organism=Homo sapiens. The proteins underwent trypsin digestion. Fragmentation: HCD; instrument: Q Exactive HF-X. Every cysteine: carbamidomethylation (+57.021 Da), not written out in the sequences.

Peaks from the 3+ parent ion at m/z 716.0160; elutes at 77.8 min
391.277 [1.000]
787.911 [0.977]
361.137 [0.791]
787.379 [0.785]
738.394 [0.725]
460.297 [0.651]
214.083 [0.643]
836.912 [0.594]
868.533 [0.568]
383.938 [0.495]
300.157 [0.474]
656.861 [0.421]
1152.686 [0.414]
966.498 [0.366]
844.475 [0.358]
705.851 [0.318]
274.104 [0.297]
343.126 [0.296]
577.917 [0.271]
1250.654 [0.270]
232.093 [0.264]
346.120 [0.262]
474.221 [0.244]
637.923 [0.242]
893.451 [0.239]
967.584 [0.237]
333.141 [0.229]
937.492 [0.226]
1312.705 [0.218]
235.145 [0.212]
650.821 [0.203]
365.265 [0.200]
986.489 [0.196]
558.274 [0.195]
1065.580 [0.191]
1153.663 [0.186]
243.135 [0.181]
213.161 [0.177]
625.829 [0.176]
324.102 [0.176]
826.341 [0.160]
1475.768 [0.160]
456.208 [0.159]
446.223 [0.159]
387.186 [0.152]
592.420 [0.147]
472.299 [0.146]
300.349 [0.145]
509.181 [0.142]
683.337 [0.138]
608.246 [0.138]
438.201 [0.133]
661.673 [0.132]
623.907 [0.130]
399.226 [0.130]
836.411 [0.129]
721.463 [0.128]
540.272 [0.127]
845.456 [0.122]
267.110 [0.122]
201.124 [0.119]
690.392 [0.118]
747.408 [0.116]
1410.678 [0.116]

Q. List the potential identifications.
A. SSGEIVYCGQVFEK[Label:2H(4)]S[Phospho]PLR[Label:13C(6)] (0.99)

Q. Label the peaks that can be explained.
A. 391.277 y3, 558.274 y4, 690.392 y5, 966.498 y7, 1065.580 y8, 1250.654 y10, 625.829 y10(2+), 1410.678 y11, 705.851 y11(2+), 787.379 y12(2+), 836.912 y13(2+), 893.451 y14(2+), 986.489 y16(2+), 232.093 b3, 361.137 b4, 474.221 b5, 460.297 y4-H3PO4, 540.272 y4-H2O, 592.420 y5-H3PO4, 721.463 y6-H3PO4, 868.533 y7-H3PO4, 967.584 y8-H3PO4, 1152.686 y10-H3PO4, 1312.705 y11-H3PO4, 656.861 y11-H3PO4(2+), 1475.768 y12-H3PO4, 738.394 y12-H3PO4(2+), 844.475 y14-H3PO4(2+), 937.492 y16-H3PO4(2+), 214.083 b3-H2O, 343.126 b4-H2O, 456.208 b5-H2O, 333.141 a4, 446.223 a5, 213.161 internal IV, 243.135 internal EI, 274.104 internal SGE, 300.157 internal GEI, 324.102 internal YC, 346.120 internal CGQ, 387.186 internal SGEI, 399.226 internal GEIV, 509.181 internal YCGQ

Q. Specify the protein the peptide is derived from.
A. Large ribosomal subunit protein eL20 (RPL18A, Q02543), residues 57 to 74.

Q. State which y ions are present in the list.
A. y3, y4, y5, y7, y8, y10, y11, y12, y13, y14 and y16.

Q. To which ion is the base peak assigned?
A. m/z 391.277 is identified as y3, representing the last 3 residues (PLR), charge 1+.